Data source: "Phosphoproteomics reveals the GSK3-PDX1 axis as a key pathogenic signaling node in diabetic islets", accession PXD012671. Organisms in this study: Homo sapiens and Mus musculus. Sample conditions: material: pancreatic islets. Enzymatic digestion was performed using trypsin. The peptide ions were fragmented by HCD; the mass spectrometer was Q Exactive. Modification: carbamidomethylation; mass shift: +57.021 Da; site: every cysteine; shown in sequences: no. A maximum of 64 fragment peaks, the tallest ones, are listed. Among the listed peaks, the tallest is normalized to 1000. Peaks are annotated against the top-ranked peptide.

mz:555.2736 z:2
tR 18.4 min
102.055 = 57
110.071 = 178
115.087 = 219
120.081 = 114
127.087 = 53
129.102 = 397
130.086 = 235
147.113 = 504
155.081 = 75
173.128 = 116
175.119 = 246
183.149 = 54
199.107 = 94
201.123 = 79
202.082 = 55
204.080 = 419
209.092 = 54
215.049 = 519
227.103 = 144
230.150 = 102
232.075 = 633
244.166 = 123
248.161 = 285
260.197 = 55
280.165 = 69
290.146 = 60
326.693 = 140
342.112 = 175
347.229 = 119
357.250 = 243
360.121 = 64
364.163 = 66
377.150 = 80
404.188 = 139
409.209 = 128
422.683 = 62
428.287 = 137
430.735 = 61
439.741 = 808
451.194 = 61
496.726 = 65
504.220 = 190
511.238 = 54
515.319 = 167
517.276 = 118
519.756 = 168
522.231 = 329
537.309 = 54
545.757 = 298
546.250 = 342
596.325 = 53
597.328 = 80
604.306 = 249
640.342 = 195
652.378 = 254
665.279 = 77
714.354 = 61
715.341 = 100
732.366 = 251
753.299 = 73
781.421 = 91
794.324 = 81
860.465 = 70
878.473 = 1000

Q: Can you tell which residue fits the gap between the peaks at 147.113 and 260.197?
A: The interval measures 113.084 and matches leucine or isoleucine (L/I), residue mass 113.084.

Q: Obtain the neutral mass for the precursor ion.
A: It is 1108.533 Da, since (m/z − 1.00728) × 2 gives that value.

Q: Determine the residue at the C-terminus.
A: K (lysine).

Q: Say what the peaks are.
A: 147.11 [y1 +K], 260.20 [y2 +I], 357.25 [y3 +P], 428.29 [y4 +A], 515.32 [y5 +S], 652.38 [y6 +H], 326.69 [y6 2+], 781.42 [y7 +E], 878.47 [y8 +P], 439.74 [y8 2+], 519.76 [y9 2+ +C], 232.08 [b2 +AC], 753.30 [b7], 377.15 [b7 2+], 129.10 [y1-H2O], 130.09 [y1-NH3], 860.47 [y8-H2O], 430.74 [y8-H2O 2+], 511.24 [y9-NH3 2+], 204.08 [a2], 199.11 [internal-PE-CO], 209.09 [internal-PE-H2O], 227.10 [internal-PE], 364.16 [internal-PEH], 451.19 [internal-PEHS], 522.23 [internal-PEHSA], 102.06 [immonium E], 110.07 [immonium H]

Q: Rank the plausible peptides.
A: ACPEHSAPIK (prob. 99%)

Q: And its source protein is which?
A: Sialin (SLC17A5, Q9NRA2, Homo sapiens), residues 82 to 91.

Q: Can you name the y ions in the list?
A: y1, y2, y3, y4, y5, y6, y7, y8 and y9.